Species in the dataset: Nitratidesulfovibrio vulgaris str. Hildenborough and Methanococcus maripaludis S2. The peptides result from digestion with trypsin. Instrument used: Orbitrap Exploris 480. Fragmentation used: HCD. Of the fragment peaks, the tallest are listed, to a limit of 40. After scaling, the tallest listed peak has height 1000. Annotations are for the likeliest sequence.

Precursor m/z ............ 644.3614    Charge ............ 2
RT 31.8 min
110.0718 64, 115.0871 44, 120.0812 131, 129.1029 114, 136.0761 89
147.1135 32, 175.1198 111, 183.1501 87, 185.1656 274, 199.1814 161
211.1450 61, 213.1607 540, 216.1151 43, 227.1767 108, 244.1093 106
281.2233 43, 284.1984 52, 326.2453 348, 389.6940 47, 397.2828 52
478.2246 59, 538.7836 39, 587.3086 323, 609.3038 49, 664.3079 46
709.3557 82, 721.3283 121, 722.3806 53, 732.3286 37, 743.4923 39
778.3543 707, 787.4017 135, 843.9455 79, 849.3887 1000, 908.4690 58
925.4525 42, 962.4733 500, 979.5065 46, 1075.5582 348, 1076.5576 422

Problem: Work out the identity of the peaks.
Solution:
ion	m/z
y1 +R	175.1198
y4 +SSE	478.2246
y5 +W	664.3079
y6 +G	721.3283
y7 +G	778.3543
y8 +A	849.3887
y9 +I	962.4733
y10 +L	1075.5582
b2 +VL	213.1607
b3 +L	326.2453
a2	185.1656
internal-LL-CO	199.1814
internal-GW-CO	216.1151
internal-LL	227.1767
internal-GW	244.1093
y10 iso1	1076.5576

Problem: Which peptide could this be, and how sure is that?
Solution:
- VLLIAGGWSSER (99%)